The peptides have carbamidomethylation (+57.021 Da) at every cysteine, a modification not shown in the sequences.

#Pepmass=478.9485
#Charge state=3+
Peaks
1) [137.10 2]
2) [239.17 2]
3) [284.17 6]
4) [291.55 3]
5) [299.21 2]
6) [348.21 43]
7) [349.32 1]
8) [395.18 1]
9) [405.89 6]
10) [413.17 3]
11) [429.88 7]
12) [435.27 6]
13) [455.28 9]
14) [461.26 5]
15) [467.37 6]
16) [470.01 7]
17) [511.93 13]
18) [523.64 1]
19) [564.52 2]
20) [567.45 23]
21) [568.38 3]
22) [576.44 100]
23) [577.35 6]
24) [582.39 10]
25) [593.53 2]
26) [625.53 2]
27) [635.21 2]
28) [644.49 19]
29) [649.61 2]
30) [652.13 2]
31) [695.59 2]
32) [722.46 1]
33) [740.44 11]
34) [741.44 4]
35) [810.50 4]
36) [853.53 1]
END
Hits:
- FK[Label:13C(6)15N(2)]ELVDLFNK[Label:13C(6)15N(2)]R[Label:13C(6)15N(4)]: 99%
Formula: C48[13C]18H105N9[15N]8O17; Theoretical neutral mass: 1433.8241 Da; Share of listed intensity explained: 82%; Cleavages seen: 8 of 10; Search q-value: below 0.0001; Measured neutral mass: 1433.824 Da
Fragment matches: y3 = 435.27 | y4 = 582.39 | y5 = 695.59 | y5^2+ = 348.21 | y6 = 810.50 | y6^2+ = 405.89 | y7^2+ = 455.28 | y8^2+ = 511.93 | y9^2+ = 576.44 | y10^2+ = 644.49 | b2 = 284.17 | b3 = 413.17 | b5 = 625.53 | b6 = 740.44 | b7 = 853.53 | y9-H2O^2+ = 567.45 | b6 isotope = 741.44

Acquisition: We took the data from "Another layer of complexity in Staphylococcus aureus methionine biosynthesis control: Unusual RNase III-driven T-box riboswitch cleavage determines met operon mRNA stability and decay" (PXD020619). The sample was obtained from Staphylococcus aureus subsp. aureus str. Newman. Conditions of this sample: strain: Newman; material: cells; medium: chemically defined medium without methionine; treatment: methionine addition after methionine deprivation; dose: 10 mM methionine. enzyme=trypsin. MS2 resolution: low (0.5 m/z tolerance).